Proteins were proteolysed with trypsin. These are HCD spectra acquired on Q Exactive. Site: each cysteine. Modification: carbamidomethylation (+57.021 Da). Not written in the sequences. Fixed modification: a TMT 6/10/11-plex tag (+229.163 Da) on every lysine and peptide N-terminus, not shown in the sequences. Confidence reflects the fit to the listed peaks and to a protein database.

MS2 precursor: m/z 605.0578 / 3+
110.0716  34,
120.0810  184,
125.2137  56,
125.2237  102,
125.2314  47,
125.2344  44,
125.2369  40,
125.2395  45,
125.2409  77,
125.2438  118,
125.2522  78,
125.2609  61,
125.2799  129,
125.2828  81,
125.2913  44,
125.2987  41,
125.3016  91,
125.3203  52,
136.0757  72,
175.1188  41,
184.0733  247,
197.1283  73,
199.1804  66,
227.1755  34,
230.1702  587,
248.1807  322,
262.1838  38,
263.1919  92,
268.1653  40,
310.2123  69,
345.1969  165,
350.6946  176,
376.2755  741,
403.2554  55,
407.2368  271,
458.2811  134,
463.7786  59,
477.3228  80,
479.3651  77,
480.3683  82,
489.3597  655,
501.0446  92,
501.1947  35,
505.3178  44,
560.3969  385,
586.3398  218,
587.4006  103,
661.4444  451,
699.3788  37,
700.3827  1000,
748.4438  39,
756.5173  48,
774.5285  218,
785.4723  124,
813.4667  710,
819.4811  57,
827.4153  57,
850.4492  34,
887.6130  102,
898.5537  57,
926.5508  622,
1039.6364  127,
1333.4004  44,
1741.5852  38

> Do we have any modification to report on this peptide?
Yes, this peptide carries deamidation on N1.

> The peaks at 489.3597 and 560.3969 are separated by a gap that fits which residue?
Measured gap 71.0372 versus residue mass 71.0371: a match to alanine (A).

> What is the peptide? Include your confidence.
N[+0.9840]LQNLLILTAIK (very strong, 99%)

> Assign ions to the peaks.
  700.3827 b4
  376.2755 y1
  813.4667 b5
  489.3597 y2
  926.5508 b6
  230.1702 tag ion
  661.4444 y4
  560.3969 y3
  586.3398 b3
  774.5285 y5
  345.1969 b1
  458.2811 b2
  1039.6364 b7
  785.4723 a5
  887.6130 y6
  199.1804 int LL-CO
  898.5537 a6
  756.5173 y5-H2O
  227.1755 int LL

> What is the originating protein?
Clathrin heavy chain (LOC115561405, A0A8C5CE13), residues 1023 to 1034; number of other genes with the same peptide: 7.

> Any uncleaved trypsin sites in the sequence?
None present.

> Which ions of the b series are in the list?
b1, b2, b3, b4, b5, b6 and b7.